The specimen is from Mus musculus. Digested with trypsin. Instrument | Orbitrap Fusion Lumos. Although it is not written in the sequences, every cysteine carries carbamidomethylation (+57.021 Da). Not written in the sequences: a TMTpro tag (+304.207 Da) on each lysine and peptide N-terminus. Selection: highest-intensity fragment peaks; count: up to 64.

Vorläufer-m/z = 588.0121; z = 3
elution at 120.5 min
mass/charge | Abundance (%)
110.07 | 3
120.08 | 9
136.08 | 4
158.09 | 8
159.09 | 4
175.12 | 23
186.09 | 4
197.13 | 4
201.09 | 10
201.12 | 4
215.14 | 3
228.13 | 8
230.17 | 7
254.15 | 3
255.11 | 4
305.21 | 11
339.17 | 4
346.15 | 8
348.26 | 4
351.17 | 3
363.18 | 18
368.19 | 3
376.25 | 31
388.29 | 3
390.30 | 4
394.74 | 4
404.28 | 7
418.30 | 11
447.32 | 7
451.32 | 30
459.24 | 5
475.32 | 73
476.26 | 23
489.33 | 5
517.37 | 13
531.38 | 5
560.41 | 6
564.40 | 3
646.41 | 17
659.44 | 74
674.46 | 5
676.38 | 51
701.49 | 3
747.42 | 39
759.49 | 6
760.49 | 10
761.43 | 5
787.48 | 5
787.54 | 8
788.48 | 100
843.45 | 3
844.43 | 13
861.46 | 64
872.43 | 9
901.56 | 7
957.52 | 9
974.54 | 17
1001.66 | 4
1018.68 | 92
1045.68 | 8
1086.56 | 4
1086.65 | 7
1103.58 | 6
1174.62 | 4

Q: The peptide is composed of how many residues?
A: Residues: 14.

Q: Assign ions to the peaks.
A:
- b5+, 788.48
- b4+, 659.44
- b2+, 475.32
- y8+, 861.46
- y6+, 676.38
- y7+, 747.42
- b1+, 376.25
- y4+, 476.26
- y1+, 175.12
- y3+, 363.18
- y9+, 974.54
- y8-NH3+, 844.43
- whole tag, 305.21
- a5+, 760.49
- int(AE), 201.09
- y9-NH3+, 957.52
- y3-NH3+, 346.15
- y1-NH3+, 158.09
- int(LN), 228.13
- b6+, 901.56
- b8+, 1086.65
- a2+, 447.32
- y10+, 1103.58
- a3+, 560.41
- y4-NH3+, 459.24
- int(SL), 201.12
- int(NA), 186.09
- a1+, 348.26
- y10-NH3+, 1086.56
- y11+, 1174.62
- y8-H2O+, 843.45

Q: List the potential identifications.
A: AVLAELNASLLGMR, almost certain, 99%

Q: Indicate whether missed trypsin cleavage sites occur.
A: Zero missed sites.

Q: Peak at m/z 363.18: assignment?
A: Identity of m/z 363.18: y3+ - the last 3 residues (GMR), charge 1+.

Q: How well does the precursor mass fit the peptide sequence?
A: Compared with the calculated m/z (588.0121), the error amounts to +0.1 ppm.